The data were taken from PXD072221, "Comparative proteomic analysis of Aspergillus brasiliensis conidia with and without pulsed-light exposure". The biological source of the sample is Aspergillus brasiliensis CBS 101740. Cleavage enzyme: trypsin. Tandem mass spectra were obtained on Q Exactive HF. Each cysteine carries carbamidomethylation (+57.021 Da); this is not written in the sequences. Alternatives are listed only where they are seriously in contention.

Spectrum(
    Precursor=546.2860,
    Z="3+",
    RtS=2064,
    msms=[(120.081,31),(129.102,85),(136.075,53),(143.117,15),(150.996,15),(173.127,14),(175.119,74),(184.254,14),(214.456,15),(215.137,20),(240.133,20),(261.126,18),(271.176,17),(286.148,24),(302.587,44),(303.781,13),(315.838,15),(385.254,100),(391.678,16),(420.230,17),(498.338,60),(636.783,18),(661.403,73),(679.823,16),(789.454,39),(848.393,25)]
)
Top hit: KQYAGNGEQYLPLR
Estimated confidence: 90%
Modified residues: none; Molecular formula: C73H113N21O22; Calculated mass: 1635.8369 Da; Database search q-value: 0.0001; Precursor neutral mass: 1635.836 Da; Order not shown by the fragments: K1-Y3, A4-E8, P12-L13
Peak assignments: {"y3": 385.25, "y1": 175.12, "y5": 661.40, "y4": 498.34, "imm. Y": 136.08, "y6": 789.45, "b8": 848.39, "b2-NH3": 240.13, "y2-NH3": 271.18, "b3": 420.23}